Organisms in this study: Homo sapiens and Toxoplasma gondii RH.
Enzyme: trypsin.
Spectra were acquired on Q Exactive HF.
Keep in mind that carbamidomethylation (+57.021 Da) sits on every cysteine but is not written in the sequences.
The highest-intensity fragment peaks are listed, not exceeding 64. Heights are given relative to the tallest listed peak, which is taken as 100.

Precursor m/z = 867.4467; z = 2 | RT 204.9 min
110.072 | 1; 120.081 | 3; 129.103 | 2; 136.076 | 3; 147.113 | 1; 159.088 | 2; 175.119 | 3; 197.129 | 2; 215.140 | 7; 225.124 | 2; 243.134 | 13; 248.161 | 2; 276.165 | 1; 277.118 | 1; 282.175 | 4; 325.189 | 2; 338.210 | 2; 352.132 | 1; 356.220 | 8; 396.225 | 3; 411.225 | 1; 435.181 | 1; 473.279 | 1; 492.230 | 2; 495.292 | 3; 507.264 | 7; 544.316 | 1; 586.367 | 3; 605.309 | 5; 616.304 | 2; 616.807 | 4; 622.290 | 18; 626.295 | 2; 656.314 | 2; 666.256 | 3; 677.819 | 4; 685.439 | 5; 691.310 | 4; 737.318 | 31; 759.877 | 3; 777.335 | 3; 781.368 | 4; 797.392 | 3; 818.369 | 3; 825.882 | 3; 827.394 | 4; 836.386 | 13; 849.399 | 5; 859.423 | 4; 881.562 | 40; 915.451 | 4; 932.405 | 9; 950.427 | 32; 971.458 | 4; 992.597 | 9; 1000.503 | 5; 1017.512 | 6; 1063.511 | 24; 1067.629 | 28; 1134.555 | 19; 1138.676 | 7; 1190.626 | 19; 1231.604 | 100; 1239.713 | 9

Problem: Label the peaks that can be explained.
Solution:
- imm. F, 120.081
- y1-H2O, 129.103
- y1, 147.113
- a2, 215.140
- b2-H2O, 225.124
- b2, 243.134
- y2, 248.161
- b3-H2O, 338.210
- b3, 356.220
- int(PAIN), 396.225
- int(PAINV), 495.292
- y4, 507.264
- y11²⁺, 616.304
- y5, 622.290
- y6, 737.318
- y7-H2O, 818.369
- y7, 836.386
- y8, 950.427
- y9, 1063.511
- y10, 1134.555
- y11, 1231.604

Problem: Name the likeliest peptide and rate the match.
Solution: ELLFPAINVN(deam)DCVTK
P(correct): 0.99
Alternative assignments: nothing close

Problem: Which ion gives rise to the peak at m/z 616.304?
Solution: At m/z 616.304: y11²⁺, corresponding to the last 11 residues (PAINVNDCVTK), charge 2+.

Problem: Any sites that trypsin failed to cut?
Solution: Zero missed sites.